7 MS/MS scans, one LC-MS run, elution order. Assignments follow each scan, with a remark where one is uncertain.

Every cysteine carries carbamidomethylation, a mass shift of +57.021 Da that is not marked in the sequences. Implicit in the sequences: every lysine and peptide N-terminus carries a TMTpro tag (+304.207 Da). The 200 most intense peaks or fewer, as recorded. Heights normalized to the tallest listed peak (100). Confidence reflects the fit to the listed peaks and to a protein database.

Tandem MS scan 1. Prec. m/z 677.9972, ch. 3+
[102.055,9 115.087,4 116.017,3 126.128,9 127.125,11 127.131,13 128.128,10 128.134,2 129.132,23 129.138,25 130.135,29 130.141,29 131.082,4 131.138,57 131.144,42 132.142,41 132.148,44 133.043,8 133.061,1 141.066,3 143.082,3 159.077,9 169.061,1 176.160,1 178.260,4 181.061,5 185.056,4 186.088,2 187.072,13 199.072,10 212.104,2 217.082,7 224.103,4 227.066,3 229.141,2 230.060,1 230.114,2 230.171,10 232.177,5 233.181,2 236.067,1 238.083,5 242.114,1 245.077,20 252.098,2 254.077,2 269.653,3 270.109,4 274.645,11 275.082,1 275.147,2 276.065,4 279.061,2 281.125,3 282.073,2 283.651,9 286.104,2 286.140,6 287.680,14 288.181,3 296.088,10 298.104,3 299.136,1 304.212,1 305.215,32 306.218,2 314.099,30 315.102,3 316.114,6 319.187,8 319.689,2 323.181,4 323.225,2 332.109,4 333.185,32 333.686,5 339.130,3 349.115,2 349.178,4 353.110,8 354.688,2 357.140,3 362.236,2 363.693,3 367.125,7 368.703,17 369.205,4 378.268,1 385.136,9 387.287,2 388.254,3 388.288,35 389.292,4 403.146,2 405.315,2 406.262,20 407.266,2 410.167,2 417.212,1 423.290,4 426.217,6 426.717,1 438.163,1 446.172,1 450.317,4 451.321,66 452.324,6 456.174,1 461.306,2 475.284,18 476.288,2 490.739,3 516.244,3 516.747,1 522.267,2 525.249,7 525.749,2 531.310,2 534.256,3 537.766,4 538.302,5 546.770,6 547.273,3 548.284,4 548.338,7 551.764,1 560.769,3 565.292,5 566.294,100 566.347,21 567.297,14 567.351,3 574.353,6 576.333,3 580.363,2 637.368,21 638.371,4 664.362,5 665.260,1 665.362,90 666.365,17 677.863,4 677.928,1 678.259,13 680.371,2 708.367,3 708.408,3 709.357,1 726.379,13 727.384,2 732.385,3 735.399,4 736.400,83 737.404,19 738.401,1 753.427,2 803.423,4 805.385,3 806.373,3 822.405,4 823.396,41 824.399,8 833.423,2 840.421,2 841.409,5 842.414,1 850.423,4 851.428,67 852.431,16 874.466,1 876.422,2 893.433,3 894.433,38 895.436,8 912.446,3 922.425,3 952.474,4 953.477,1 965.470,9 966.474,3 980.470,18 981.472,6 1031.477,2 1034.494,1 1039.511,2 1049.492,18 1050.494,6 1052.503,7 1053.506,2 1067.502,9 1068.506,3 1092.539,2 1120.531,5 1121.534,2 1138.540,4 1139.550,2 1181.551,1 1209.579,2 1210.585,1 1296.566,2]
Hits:
1. TCVADESAAN[Ammonia-loss]CDK, 40%
2. none of these, 60%
Assignments: imm E (102.055); int AA-CO (115.087); reporter (126.128); reporter (127.125); reporter (127.131); reporter (128.128); reporter (128.134); reporter (129.132); reporter (129.138); reporter (130.135); reporter (130.141); int SA-CO (131.082); reporter (131.138); reporter (131.144); reporter (132.142); reporter (132.148); imm C(cam) (133.043); int AN[Ammonia-loss]-CO (141.066); int AA (143.082); int SA (159.077); int AN[Ammonia-loss] (169.061); int AD (187.072); int ES-H2O (199.072); int SAA-H2O (212.104); int ES (217.082); int DE-H2O (227.066); int SAA (230.114); int DE (245.077); int CD (276.065); int VAD (286.140); int ADE-H2O (298.104); cleaved tag (305.215); cleaved tag 13C (306.218); int DES-H2O (314.099); int DES-H2O 13C (315.102); int ADE (316.114); int DES (332.109); y(3)-H2O++ (354.688); y(3)++ (363.693); a(1)+ (378.268); int ADES (403.146); b(1)+ (406.262); b(1)+ 13C (407.266); int CVAD (446.172); y(1)+ (451.321); y(1)+ 13C (452.324); a(2)+ (538.302); b(2)-H2O+ (548.284); y(2)-H2O+ (548.338); b(2)+ (566.294); y(2)+ (566.347); b(2)+ 13C (567.297); y(2)+ 13C (567.351); a(3)+ (637.368); a(3)+ 13C (638.371); b(3)+ (665.362); b(3)+ 13C (666.365); y(3)-H2O+ (708.367); a(4)+ (708.408); y(3)-NH3+ (709.357); y(3)+ (726.379); y(3)+ 13C (727.384); b(4)+ (736.400); b(4)+ 13C (737.404); b(4)+ 13C2 (738.401); y(4)-H2O+ (805.385); y(4)-NH3+ (806.373); y(4)+ (823.396); y(4)+ 13C (824.399); b(5)-H2O+ (833.423); b(5)+ (851.428); b(5)+ 13C (852.431); y(5)-H2O+ (876.422); y(5)+ (894.433); y(5)+ 13C (895.436); a(6)+ (952.474); a(6)+ 13C (953.477); y(6)+ (965.470); y(6)+ 13C (966.474); b(6)+ (980.470); b(6)+ 13C (981.472); y(7)-H2O+ (1034.494); a(7)+ (1039.511); b(7)-H2O+ (1049.492); b(7)-H2O+ 13C (1050.494); y(7)+ (1052.503); y(7)+ 13C (1053.506); b(7)+ (1067.502); b(7)+ 13C (1068.506); b(8)-H2O+ (1120.531); b(8)-H2O+ 13C (1121.534); b(8)+ (1138.540); b(8)+ 13C (1139.550); y(8)+ (1181.551); b(9)+ (1209.579); b(9)+ 13C (1210.585); y(9)+ (1296.566)

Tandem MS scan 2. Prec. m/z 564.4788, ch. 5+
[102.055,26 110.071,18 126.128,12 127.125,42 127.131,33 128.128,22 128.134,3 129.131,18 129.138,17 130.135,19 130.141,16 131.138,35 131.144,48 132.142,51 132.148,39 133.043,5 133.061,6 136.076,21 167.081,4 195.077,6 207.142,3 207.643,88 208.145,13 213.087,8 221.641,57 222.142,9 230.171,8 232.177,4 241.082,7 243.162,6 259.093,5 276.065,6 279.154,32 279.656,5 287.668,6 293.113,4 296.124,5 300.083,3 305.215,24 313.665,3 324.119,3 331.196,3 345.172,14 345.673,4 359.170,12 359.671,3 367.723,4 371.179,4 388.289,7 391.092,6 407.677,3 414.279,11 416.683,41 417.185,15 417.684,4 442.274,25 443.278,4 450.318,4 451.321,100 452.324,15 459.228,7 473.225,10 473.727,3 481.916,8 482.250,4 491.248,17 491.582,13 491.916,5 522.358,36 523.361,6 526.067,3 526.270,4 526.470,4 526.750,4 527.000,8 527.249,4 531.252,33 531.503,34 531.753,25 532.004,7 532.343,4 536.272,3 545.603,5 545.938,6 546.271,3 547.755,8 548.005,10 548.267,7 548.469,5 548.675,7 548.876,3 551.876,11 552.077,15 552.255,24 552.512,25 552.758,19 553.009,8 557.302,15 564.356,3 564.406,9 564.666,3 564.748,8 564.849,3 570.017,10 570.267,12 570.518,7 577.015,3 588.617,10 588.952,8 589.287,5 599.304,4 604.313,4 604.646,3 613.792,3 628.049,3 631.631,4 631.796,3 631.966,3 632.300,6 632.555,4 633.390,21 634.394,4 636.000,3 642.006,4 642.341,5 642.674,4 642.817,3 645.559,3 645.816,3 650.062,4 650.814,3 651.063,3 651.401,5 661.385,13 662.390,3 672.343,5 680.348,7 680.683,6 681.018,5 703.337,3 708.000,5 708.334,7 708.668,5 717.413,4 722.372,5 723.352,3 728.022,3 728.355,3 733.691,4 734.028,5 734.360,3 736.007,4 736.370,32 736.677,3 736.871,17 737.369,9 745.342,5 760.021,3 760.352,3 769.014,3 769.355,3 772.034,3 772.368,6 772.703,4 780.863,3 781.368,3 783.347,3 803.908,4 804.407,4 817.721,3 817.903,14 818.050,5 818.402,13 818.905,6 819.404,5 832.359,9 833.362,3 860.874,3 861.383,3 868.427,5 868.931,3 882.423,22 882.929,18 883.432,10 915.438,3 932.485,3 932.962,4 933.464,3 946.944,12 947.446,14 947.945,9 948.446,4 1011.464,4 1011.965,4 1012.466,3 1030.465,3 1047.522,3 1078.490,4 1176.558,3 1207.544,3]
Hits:
1. HDCDLLREQYEEEQESK isolated at M+2, 85%
2. HDCDLLREQYEEEQ[Deamidated]ESK isolated at M+1, 15%
Assignments for the leading candidate: imm E (102.055); imm H (110.071); reporter (126.128); reporter (127.125); reporter (127.131); reporter (128.128); reporter (128.134); reporter (129.131); reporter (129.138); reporter (130.135); reporter (130.141); reporter (131.138); reporter (131.144); reporter (132.142); reporter (132.148); imm C(cam) (133.043); imm Y (136.076); b(1)++ (221.641); b(1)++ 13C (222.142); int EE-H2O (241.082); int EE (259.093); int DC (276.065); b(2)++ (279.154); b(2)++ 13C (279.656); int YE (293.113); cleaved tag (305.215); b(3)++ (359.170); b(3)++ 13C (359.671); int DCD (391.092); b(4)-H2O++ (407.677); a(1)+ (414.279); b(4)++ (416.683); b(4)++ 13C (417.185); b(4)++ 13C2 (417.684); b(1)+ (442.274); b(1)+ 13C (443.278); y(1)+ (451.321); y(1)+ 13C (452.324); b(5)++ (473.225); b(5)++ 13C (473.727); b(9)+++ (491.248); b(9)+++ 13C (491.582); b(9)+++ 13C2 (491.916); b(10)+++ (545.603); b(10)+++ 13C (545.938); b(10)+++ 13C2 (546.271); b(2)+ (557.302); b(11)+++ (588.617); b(11)+++ 13C (588.952); b(11)+++ 13C2 (589.287); b(7)-NH3++ (599.304); b(12)+++ (631.631); b(12)+++ 13C (631.966); b(12)+++ 13C2 (632.300); b(8)++ (672.343); b(9)++ (736.370); b(9)++ 13C (736.871); b(9)++ 13C2 (737.369); b(10)++ (817.903); b(10)++ 13C (818.402); b(10)++ 13C2 (818.905); b(10)++ 13C3 (819.404); b(4)+ (832.359); b(4)+ 13C (833.362); b(11)++ (882.423); b(11)++ 13C (882.929); b(11)++ 13C2 (883.432); b(12)++ (946.944); b(12)++ 13C (947.446); b(12)++ 13C2 (947.945); b(12)++ 13C3 (948.446); b(13)++ (1011.464); b(13)++ 13C (1011.965); b(13)++ 13C2 (1012.466)

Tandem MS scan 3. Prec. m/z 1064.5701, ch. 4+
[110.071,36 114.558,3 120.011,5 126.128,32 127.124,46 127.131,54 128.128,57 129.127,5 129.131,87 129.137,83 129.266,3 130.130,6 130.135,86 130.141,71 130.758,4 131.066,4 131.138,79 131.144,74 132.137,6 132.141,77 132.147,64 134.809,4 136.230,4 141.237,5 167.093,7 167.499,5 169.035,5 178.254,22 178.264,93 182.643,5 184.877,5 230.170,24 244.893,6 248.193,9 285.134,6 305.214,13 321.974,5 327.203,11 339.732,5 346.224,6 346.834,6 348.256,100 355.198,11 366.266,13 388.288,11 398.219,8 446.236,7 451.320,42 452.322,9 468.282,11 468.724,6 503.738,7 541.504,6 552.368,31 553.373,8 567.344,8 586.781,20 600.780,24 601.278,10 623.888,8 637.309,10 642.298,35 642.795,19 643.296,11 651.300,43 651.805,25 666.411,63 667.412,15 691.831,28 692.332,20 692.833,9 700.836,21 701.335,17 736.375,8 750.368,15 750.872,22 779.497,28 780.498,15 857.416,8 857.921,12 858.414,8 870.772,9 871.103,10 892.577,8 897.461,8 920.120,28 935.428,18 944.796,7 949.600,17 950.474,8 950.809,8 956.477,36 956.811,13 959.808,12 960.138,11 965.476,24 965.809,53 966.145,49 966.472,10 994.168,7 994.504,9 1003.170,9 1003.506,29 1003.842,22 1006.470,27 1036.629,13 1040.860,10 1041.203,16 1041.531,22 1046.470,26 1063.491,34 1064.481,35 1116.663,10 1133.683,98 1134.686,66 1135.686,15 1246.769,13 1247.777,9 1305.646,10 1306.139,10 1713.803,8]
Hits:
1. CQGGNNAGHTVVVDGKEYDFHLLPSGIINTK isolated at M+2, 99%
Assignments: imm H (110.071); reporter (126.128); reporter (127.124); reporter (127.131); reporter (128.128); reporter (129.127); reporter (129.131); reporter (129.137); reporter (130.130); reporter (130.135); reporter (130.141); reporter (131.138); reporter (131.144); reporter (132.137); reporter (132.141); reporter (132.147); int FH (285.134); cleaved tag (305.214); int LPSG (355.198); int FHL (398.219); y(1)+ (451.320); y(1)+ 13C (452.322); int PSGII (468.282); y(2)+ (552.368); y(2)+ 13C (553.373); y(8)++ (567.344); b(9)++ (600.780); b(9)++ 13C (601.278); y(9)++ (623.888); b(10)-H2O++ (642.298); b(10)-H2O++ 13C (642.795); b(10)-H2O++ 13C2 (643.296); b(10)++ (651.300); b(10)++ 13C (651.805); y(3)+ (666.411); y(3)+ 13C (667.412); b(11)-H2O++ (691.831); b(11)-H2O++ 13C (692.332); b(11)-H2O++ 13C2 (692.833); b(11)++ (700.836); b(11)++ 13C (701.335); b(12)++ (750.368); b(12)++ 13C (750.872); y(4)+ (779.497); y(4)+ 13C (780.498); b(14)++ (857.416); b(14)++ 13C (857.921); b(19)+++ (870.772); b(19)+++ 13C (871.103); y(5)+ (892.577); b(6)+ (935.428); y(6)+ (949.600); b(21)+++ (965.476); b(21)+++ 13C (965.809); b(21)+++ 13C2 (966.145); b(21)+++ 13C3 (966.472); b(22)+++ (1003.170); b(22)+++ 13C (1003.506); b(22)+++ 13C2 (1003.842); b(7)+ (1006.470); y(7)+ (1036.629); b(23)+++ (1040.860); b(23)+++ 13C (1041.203); b(23)+++ 13C2 (1041.531); b(8)-NH3+ (1046.470); y(8)-NH3+ (1116.663); y(8)+ (1133.683); y(8)+ 13C (1134.686); y(8)+ 13C2 (1135.686); y(9)+ (1246.769); y(9)+ 13C (1247.777); b(19)++ (1305.646); b(19)++ 13C (1306.139)

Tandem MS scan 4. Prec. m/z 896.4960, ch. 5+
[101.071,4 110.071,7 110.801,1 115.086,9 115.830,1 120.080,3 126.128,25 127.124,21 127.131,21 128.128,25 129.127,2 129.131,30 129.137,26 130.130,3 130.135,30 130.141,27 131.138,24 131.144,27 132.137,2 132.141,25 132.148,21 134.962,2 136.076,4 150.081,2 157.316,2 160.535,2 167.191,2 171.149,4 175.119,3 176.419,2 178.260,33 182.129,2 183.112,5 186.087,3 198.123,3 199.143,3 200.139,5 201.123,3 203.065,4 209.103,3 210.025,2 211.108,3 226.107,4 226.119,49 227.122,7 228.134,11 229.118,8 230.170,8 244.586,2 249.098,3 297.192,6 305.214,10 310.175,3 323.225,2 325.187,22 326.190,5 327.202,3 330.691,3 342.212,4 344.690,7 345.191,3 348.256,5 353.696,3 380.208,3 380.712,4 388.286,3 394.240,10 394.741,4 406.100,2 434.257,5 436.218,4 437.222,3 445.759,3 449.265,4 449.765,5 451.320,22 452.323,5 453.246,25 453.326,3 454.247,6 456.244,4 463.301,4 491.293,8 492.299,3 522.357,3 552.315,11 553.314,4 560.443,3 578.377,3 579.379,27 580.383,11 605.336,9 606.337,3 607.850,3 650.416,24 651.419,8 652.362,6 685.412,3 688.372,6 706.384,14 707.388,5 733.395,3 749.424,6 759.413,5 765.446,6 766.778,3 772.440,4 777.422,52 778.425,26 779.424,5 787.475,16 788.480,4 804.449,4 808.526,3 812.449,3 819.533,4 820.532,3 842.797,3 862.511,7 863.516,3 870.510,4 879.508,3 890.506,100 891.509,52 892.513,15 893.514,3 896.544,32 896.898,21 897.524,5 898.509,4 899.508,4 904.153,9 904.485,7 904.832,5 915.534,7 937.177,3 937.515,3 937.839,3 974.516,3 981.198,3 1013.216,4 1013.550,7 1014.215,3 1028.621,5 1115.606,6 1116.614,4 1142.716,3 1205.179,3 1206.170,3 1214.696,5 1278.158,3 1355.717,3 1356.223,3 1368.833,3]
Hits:
1. WNTALPQVQVVEVGQDGGTYDKDNLLIQHAGAK isolated at M+1, 95%
Assignments: imm Q (101.071); imm H (110.071); reporter (126.128); reporter (127.124); reporter (127.131); reporter (128.128); reporter (129.127); reporter (129.131); reporter (129.137); reporter (130.130); reporter (130.135); reporter (130.141); reporter (131.138); reporter (131.144); reporter (132.137); reporter (132.141); reporter (132.148); imm Y (136.076); int VV-CO (171.149); int GQ (186.087); int PQ-CO (198.123); int VV (199.143); int QV-CO (200.139); int VE-CO (201.123); int HA (209.103); int VE-H2O (211.108); int PQ (226.119); int PQ 13C (227.122); int QV (228.134); int VE (229.118); cleaved tag (305.214); int PQV (325.187); int PQV 13C (326.190); int VQV (327.202); y(5)++ (394.240); y(5)++ 13C (394.741); y(1)+ (451.320); y(1)+ 13C (452.323); int PQVQ (453.246); y(1)+ 13C2 (453.326); int PQVQ 13C (454.247); int QVVE (456.244); a(1)+ (463.301); b(1)+ (491.293); b(1)+ 13C (492.299); y(2)+ (522.357); int PQVQV (552.315); int PQVQV 13C (553.314); y(3)+ (579.379); y(3)+ 13C (580.383); b(2)+ (605.336); b(2)+ 13C (606.337); y(4)+ (650.416); y(4)+ 13C (651.419); b(3)-H2O+ (688.372); b(3)+ (706.384); b(3)+ 13C (707.388); a(4)+ (749.424); b(4)-H2O+ (759.413); b(4)+ (777.422); b(4)+ 13C (778.425); b(4)+ 13C2 (779.424); y(5)+ (787.475); y(5)+ 13C (788.480); int TYDK (812.449); a(5)+ (862.511); a(5)+ 13C (863.516); b(5)+ (890.506); b(5)+ 13C (891.509); b(5)+ 13C2 (892.513); b(5)+ 13C3 (893.514); y(6)-NH3+ (898.509); y(6)-NH3+ 13C (899.508); y(6)+ (915.534); y(7)+ (1028.621); y(17)++ (1205.179); b(8)+ (1214.696); y(10)+ (1368.833)

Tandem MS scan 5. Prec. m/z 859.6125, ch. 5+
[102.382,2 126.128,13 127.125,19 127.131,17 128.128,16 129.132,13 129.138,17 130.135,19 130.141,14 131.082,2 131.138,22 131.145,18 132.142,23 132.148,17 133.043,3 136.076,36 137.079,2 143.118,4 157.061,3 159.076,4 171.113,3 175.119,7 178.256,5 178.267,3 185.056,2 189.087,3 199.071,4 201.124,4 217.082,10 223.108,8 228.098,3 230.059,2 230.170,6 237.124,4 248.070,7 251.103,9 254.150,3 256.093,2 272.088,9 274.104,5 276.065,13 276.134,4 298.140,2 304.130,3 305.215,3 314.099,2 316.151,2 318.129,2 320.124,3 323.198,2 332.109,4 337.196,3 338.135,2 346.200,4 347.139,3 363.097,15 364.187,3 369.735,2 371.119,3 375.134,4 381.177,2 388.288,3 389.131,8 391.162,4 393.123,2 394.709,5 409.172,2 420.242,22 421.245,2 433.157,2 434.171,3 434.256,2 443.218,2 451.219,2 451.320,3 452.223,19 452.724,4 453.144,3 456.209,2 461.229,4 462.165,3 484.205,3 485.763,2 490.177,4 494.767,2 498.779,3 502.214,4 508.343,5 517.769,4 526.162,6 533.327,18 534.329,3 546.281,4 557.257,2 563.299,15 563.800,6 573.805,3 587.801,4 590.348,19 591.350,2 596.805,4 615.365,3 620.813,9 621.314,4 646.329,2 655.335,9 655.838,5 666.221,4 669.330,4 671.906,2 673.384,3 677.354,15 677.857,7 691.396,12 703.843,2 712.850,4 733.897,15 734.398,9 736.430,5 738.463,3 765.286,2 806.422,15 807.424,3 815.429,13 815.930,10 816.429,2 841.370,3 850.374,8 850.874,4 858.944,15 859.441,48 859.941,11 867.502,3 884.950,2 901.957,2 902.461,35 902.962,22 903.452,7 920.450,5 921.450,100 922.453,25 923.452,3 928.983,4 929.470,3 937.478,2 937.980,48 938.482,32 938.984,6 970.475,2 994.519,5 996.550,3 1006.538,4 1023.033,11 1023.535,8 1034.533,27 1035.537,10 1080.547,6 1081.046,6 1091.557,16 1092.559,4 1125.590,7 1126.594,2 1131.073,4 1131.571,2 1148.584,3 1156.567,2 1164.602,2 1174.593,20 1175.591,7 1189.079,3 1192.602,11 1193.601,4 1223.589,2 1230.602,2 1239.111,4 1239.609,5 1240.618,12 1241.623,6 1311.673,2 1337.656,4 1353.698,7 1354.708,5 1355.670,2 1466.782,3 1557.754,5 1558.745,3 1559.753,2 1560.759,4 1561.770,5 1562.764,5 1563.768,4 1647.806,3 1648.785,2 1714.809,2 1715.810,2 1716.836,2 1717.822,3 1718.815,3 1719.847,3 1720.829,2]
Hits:
1. DLGTDDLGTYSCDVTDTDGIASSYLIDEEEMKR isolated at M+1, 99%
Assignments: reporter (126.128); reporter (127.125); reporter (127.131); reporter (128.128); reporter (129.132); reporter (129.138); reporter (130.135); reporter (130.141); int GT-CO (131.082); reporter (131.138); reporter (131.145); reporter (132.142); reporter (132.148); imm C(cam) (133.043); imm Y (136.076); imm Y 13C (137.079); int LG-CO (143.118); int GT (159.076); int LG (171.113); y(1)+ (175.119); int TD-CO (189.087); int TD-H2O (199.071); int VT (201.124); int TD (217.082); int YS-CO (223.108); int SC-H2O (230.059); int SC (248.070); int YS (251.103); int GTD-H2O (256.093); int GTD (274.104); int CD (276.065); int DVT-H2O (298.140); cleaved tag (305.215); int TDD-H2O (314.099); int DVT (316.151); int TDT (318.129); int SSY-H2O (320.124); int TDD (332.109); int SSY (338.135); int SCD (363.097); int SYL (364.187); y(3)++ (369.735); int CDV (375.134); int GTDD (389.131); int GTYS (409.172); b(1)+ (420.242); b(1)+ 13C (421.245); int TDTD (433.157); y(4)++ (434.256); int SSYL (451.219); int SCDV (462.165); y(5)++ (498.779); int YSCD (526.162); b(2)+ (533.327); b(2)+ 13C (534.329); y(6)++ (563.299); y(6)++ 13C (563.800); b(3)+ (590.348); b(3)+ 13C (591.350); y(7)++ (620.813); y(7)++ 13C (621.314); b(4)-H2O+ (673.384); y(8)++ (677.354); y(8)++ 13C (677.857); b(4)+ (691.396); y(9)++ (733.897); y(9)++ 13C (734.398); y(3)+ (738.463); b(5)+ (806.422); b(5)+ 13C (807.424); y(10)++ (815.429); y(10)++ 13C (815.930); y(10)++ 13C2 (816.429); y(4)+ (867.502); y(12)++ (902.461); y(12)++ 13C (902.962); b(6)+ (921.450); b(6)+ 13C (922.453); b(6)+ 13C2 (923.452); y(13)-NH3++ (929.470); y(13)++ (937.980); y(13)++ 13C (938.482); y(13)++ 13C2 (938.984); y(14)++ (994.519); y(5)+ (996.550); a(7)+ (1006.538); y(15)++ (1023.033); y(15)++ 13C (1023.535); b(7)+ (1034.533); b(7)+ 13C (1035.537); y(16)++ (1080.547); y(16)++ 13C (1081.046); b(8)+ (1091.557); b(8)+ 13C (1092.559); y(6)+ (1125.590); y(6)+ 13C (1126.594); y(17)++ (1131.073); y(17)++ 13C (1131.571); a(9)+ (1164.602); b(9)-H2O+ (1174.593); b(9)-H2O+ 13C (1175.591); b(9)+ (1192.602); b(9)+ 13C (1193.601); y(7)-NH3+ (1223.589); y(19)-NH3++ (1230.602); y(19)++ (1239.111); y(19)++ 13C (1239.609); y(7)+ (1240.618); y(7)+ 13C (1241.623); b(10)-H2O+ (1337.656); y(8)+ (1353.698); y(8)+ 13C (1354.708); b(10)+ (1355.670); y(9)+ (1466.782)

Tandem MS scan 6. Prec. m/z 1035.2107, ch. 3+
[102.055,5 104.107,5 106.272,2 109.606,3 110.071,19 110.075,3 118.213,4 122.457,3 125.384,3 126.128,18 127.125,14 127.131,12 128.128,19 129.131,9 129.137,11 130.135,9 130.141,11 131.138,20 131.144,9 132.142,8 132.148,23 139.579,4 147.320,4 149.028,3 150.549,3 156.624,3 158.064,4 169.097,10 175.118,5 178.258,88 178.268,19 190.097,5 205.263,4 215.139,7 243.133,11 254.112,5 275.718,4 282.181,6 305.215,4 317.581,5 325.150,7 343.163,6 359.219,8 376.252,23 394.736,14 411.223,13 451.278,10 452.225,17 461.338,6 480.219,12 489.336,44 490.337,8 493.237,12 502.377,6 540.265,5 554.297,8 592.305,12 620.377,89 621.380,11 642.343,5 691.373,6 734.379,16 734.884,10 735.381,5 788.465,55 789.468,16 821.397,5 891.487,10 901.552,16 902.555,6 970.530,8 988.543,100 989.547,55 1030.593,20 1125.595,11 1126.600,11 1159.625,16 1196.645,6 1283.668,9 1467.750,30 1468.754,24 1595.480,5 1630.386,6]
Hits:
1. ALMPALEELTFDPSSAHPSLVVSSSGR isolated at M+1, 99%
Assignments: imm E (102.055); imm H (110.071); reporter (126.128); reporter (127.125); reporter (127.131); reporter (128.128); reporter (129.131); reporter (129.137); reporter (130.135); reporter (130.141); reporter (131.138); reporter (131.144); reporter (132.142); reporter (132.148); int PA (169.097); y(1)+ (175.118); int LT (215.139); int LE (243.133); int PAL (282.181); cleaved tag (305.215); int PSSA (343.163); b(1)+ (376.252); int PALE (411.223); a(2)+ (461.338); int PSSAH (480.219); b(2)+ (489.336); b(2)+ 13C (490.337); y(5)+ (493.237); int PALEE (540.265); y(11)-H2O++ (554.297); y(6)+ (592.305); b(3)+ (620.377); b(3)+ 13C (621.380); y(13)++ (642.343); y(7)+ (691.373); y(15)++ (734.379); y(15)++ 13C (734.884); y(15)++ 13C2 (735.381); b(5)+ (788.465); b(5)+ 13C (789.468); y(9)+ (891.487); b(6)+ (901.552); b(6)+ 13C (902.555); y(10)-H2O+ (970.530); y(10)+ (988.543); y(10)+ 13C (989.547); b(7)+ (1030.593); y(11)+ (1125.595); y(11)+ 13C (1126.600); b(8)+ (1159.625); y(12)+ (1196.645); y(13)+ (1283.668); y(15)+ (1467.750); y(15)+ 13C (1468.754)

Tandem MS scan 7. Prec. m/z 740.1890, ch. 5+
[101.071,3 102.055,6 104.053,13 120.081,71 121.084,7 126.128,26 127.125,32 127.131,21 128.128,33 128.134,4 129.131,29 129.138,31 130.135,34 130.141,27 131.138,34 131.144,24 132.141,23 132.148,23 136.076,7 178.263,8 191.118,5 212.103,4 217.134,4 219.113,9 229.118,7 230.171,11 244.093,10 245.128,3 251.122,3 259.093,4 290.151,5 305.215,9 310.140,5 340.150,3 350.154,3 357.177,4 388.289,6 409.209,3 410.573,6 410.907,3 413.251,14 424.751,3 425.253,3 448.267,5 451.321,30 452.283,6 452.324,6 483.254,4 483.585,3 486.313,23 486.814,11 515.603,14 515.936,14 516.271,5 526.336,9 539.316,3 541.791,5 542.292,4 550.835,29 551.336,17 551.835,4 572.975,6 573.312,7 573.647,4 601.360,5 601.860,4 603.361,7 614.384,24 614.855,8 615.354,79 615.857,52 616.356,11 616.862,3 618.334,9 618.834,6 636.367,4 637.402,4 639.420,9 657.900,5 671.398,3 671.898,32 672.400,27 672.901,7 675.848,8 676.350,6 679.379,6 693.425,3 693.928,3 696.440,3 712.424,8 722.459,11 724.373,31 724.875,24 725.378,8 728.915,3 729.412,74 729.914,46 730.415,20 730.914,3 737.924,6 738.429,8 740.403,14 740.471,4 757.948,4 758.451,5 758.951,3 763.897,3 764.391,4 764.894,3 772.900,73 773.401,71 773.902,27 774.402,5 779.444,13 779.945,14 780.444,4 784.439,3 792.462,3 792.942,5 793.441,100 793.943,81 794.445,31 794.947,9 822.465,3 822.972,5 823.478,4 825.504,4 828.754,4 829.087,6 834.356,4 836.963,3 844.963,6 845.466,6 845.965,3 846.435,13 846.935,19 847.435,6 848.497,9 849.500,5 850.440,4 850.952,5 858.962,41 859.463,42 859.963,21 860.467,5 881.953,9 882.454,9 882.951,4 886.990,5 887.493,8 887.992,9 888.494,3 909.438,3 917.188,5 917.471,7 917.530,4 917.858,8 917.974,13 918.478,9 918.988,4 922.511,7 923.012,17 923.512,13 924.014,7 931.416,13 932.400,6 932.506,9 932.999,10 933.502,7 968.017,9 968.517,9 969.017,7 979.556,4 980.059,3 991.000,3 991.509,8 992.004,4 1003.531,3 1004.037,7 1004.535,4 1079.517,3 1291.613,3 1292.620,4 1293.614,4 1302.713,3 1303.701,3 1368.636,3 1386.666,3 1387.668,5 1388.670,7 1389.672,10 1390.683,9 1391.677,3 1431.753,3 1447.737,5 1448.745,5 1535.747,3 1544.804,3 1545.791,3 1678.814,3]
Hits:
1. FSKEEIDQMFAAFPPDVTGNLDYK and a sodium ion in place of a proton (+21.982 Da), position not fixed by the fragments, 90%
Assignments: imm Q (101.071); imm E (102.055); imm M (104.053); imm F (120.081); imm F 13C (121.084); reporter (126.128); reporter (127.125); reporter (127.131); reporter (128.128); reporter (128.134); reporter (129.131); reporter (129.138); reporter (130.135); reporter (130.141); reporter (131.138); reporter (131.144); reporter (132.141); reporter (132.148); imm Y (136.076); int FA-CO (191.118); int FP-CO (217.134); int FA (219.113); int ID (229.118); int DQ (244.093); int FP (245.128); int EE (259.093); int FAA (290.151); cleaved tag (305.215); int PPD (310.140); int MFA (350.154); int IDQ (357.177); int PPDV (409.209); y(1)+ (451.321); b(1)+ (452.283); y(1)+ 13C (452.324); b(3)++ (486.313); b(3)++ 13C (486.814); b(2)+ (539.316); b(4)++ (550.835); b(4)++ 13C (551.336); b(4)++ 13C2 (551.835); y(2)+ (614.384); b(5)++ (615.354); b(5)++ 13C (615.857); b(5)++ 13C2 (616.356); b(5)++ 13C3 (616.862); y(8)++ (618.334); y(8)++ 13C (618.834); b(6)++ (671.898); b(6)++ 13C (672.400); b(6)++ 13C2 (672.901); y(9)++ (675.848); y(9)++ 13C (676.350); y(10)++ (724.373); y(10)++ 13C (724.875); y(10)++ 13C2 (725.378); b(7)++ (729.412); b(7)++ 13C (729.914); b(7)++ 13C2 (730.415); b(7)++ 13C3 (730.914); y(11)-H2O++ (763.897); y(11)-NH3++ (764.391); y(11)-NH3++ 13C (764.894); y(11)++ (772.900); y(11)++ 13C (773.401); y(11)++ 13C2 (773.902); y(11)++ 13C3 (774.402); b(8)-H2O++ (784.439); b(8)++ (793.441); b(8)++ 13C (793.943); b(8)++ 13C2 (794.445); b(8)++ 13C3 (794.947); y(12)++ (846.435); y(12)++ 13C (846.935); y(12)++ 13C2 (847.435); b(9)++ (858.962); b(9)++ 13C (859.463); b(9)++ 13C2 (859.963); b(9)++ 13C3 (860.467); y(13)++ (881.953); y(13)++ 13C (882.454); y(13)++ 13C2 (882.951); y(14)++ (917.471); y(14)++ 13C (917.974); y(14)++ 13C2 (918.478); b(11)++ (968.017); b(11)++ 13C (968.517); b(11)++ 13C2 (969.017); y(15)++ (991.000); b(12)++ (1003.531); b(12)++ 13C (1004.037); b(12)++ 13C2 (1004.535); y(10)+ (1447.737); y(10)+ 13C (1448.745); y(11)+ (1544.804)

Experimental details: Species of origin: Mus musculus. Sample details: material: heart. Proteolysis was carried out with trypsin. Acquisition: HCD on Orbitrap Fusion Lumos.